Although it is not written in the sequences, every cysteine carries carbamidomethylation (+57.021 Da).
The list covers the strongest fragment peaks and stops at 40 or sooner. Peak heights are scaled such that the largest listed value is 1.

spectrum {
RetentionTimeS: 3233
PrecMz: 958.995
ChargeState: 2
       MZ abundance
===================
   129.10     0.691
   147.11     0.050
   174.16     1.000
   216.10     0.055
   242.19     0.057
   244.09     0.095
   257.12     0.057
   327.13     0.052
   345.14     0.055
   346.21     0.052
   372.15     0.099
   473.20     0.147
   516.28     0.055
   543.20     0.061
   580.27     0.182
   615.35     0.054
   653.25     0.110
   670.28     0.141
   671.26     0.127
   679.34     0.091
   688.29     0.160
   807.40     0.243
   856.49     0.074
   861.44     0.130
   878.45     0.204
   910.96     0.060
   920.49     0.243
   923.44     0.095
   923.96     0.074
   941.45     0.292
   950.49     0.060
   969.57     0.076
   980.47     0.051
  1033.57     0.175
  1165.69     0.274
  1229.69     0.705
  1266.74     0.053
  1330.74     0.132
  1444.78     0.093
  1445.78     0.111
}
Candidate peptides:
  GAQDTNTPVIIQVSM[+15.9949]GAAK 99%
PTMs: oxidation on M15
Matched intensity: 67%
Residues whose order the peaks leave open: G1-Q3, P8-V9, S14-M15, G16-A18
Peak annotations: 129.10 -> y_1-H2O, 147.11 -> y_1, 216.10 -> int(TN), 244.09 -> int(QD), 257.12 -> b_3, 327.13 -> int(QDT-H2O), 345.14 -> int(QDT), 346.21 -> y_4, 372.15 -> b_4, 473.20 -> b_5, 516.28 -> y_6-CH4SO, 580.27 -> y_6, 615.35 -> y_12++, 670.28 -> b_7-H2O, 671.26 -> b_7-NH3, 679.34 -> y_7, 688.29 -> b_7, 807.40 -> y_8, 856.49 -> y_9-CH4SO, 920.49 -> y_9, 969.57 -> y_10-CH4SO, 980.47 -> b_10-NH3, 1033.57 -> y_10, 1165.69 -> y_12-CH4SO, 1229.69 -> y_12, 1266.74 -> y_13-CH4SO, 1330.74 -> y_13, 1444.78 -> y_14, 1445.78 -> y_14 isotope

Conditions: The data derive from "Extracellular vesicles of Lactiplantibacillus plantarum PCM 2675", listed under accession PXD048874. Conditions of this sample: organism: Lactiplantibacillus plantarum; strain: PCM 2675; material: extracellular vesicles; medium: MRS agar. enzyme=trypsin. The experiment used Q Exactive HF as its mass spectrometer.